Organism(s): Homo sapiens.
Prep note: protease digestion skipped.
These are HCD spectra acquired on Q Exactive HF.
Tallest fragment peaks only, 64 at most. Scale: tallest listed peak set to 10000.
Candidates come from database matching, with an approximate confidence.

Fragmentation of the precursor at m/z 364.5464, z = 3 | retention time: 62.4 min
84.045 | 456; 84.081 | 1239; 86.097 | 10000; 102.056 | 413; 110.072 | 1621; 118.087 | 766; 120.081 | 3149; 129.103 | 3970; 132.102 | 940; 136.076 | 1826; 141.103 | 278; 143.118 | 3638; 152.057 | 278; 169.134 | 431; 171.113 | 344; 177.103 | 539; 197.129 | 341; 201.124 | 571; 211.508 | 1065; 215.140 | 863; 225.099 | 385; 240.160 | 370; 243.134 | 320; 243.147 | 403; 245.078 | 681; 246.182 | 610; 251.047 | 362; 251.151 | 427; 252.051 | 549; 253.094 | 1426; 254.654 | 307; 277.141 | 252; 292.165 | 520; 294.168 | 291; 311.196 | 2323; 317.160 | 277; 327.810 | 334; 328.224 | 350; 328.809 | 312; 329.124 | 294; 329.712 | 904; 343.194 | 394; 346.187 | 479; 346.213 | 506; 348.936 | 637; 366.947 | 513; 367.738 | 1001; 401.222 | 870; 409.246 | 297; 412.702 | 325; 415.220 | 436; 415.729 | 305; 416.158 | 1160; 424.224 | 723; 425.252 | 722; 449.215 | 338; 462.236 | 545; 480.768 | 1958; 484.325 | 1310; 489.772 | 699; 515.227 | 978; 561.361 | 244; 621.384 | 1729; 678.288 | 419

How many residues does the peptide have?
9 residues.

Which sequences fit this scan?
LEDIHRPVL
P(correct): 99%

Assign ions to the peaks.
84.045 [immonium E-H2O]; 86.097 [immonium L/I]; 102.056 [immonium E]; 110.072 [immonium H]; 132.102 [y1]; 215.140 [a2]; 243.134 [b2]; 311.196 [y5++]; 328.224 [y3]; 367.738 [y6++]; 425.252 [y7++]; 480.768 [b8++]; 484.325 [y4]; 489.772 [y8++]; 621.384 [y5]

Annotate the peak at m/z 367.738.
The ion observed at m/z 367.738 is y6++. It represents the last 6 residues (IHRPVL), charge 2+.

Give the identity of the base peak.
The peak at m/z 86.097 comes from immonium L/I, that is, the immonium ion of leucine or isoleucine.

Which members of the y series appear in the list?
y1, y3, y4, y5, y6, y7 and y8.